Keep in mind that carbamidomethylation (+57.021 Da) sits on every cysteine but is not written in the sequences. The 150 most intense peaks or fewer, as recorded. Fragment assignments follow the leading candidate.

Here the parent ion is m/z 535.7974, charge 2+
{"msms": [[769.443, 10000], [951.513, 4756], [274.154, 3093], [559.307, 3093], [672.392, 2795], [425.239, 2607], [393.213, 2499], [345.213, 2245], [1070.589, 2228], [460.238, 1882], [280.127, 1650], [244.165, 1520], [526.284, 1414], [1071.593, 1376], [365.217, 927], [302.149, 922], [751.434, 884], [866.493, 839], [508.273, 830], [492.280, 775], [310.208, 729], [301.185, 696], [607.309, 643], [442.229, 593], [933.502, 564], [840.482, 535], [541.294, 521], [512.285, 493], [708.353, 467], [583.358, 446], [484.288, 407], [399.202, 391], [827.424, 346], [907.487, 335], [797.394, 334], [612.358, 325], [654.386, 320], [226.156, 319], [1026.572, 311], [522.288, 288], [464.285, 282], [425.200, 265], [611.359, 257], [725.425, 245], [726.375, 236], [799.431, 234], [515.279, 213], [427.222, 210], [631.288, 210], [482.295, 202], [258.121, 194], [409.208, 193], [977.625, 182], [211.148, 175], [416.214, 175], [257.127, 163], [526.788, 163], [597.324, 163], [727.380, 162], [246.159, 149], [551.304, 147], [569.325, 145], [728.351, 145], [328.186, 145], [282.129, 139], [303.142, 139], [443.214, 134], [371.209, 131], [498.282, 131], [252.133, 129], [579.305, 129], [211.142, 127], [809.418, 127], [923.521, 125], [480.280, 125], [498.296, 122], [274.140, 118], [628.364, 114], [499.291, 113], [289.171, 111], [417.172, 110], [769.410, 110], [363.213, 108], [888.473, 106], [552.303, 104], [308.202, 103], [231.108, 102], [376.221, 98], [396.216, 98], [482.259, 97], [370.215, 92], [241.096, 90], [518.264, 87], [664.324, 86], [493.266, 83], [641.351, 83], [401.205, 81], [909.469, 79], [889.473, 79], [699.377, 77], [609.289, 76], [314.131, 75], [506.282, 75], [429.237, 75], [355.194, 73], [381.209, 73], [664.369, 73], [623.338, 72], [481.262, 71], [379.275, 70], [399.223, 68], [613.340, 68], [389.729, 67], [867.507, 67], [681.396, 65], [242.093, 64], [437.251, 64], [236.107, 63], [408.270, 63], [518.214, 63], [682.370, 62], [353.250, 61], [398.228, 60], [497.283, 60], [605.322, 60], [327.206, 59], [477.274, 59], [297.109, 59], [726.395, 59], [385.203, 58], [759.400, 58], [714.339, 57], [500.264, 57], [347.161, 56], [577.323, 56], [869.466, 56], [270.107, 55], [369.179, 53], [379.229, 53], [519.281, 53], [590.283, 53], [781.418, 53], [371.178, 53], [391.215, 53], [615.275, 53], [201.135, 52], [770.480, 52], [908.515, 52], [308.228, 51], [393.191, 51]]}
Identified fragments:
244.17	y(2) +PK
345.21	y(3) +T
460.24	y(4) +D
559.31	y(5) +V
672.39	y(6) +L
769.44	y(7) +P
840.48	y(8) +A
923.52	y(9) +T(-h2o)
302.15	b(3) +FT(-h2o)A
399.20	b(4) +P
512.29	b(5) +L
611.36	b(6) +V
726.38	b(7) +D
827.42	b(8) +T
226.16	y(2)-18
327.21	y(3)-18
328.19	y(3)-17
442.23	y(4)-18
443.21	y(4)-17
541.29	y(5)-18
654.39	y(6)-18
751.43	y(7)-18
376.22	y(7)-18^2+
809.42	b(8)-18
274.15	a(3)
371.21	a(4)
484.29	a(5)
583.36	a(6)
799.43	a(8)
1070.59	precursor
211.14	int PL
252.13	int T(-h2o)AP
314.13	int DTP
365.22	int T(-h2o)APL
425.24	int PLVD
526.28	int PLVDT
623.34	int PLVDTP
727.38	b(7) iso1
1071.59	precursor iso1
ID: FT(-h2o)APLVDTPK, probability 90%
Modifications: dehydration on T2
Formula: C51H79N11O14
Calculated mass: 1069.5808 Da
Precursor mass error: -0.5 ppm
Bond coverage: 8 of 9
Stretches of unproven order: P9-K10

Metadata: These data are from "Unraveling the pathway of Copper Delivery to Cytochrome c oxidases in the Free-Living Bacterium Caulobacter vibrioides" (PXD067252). Biological source: Caulobacter vibrioides NA1000. Recorded for this sample: strain: NA1000; material: whole cells. The digesting enzyme was trypsin. The mass spectrometer was timsTOF Pro.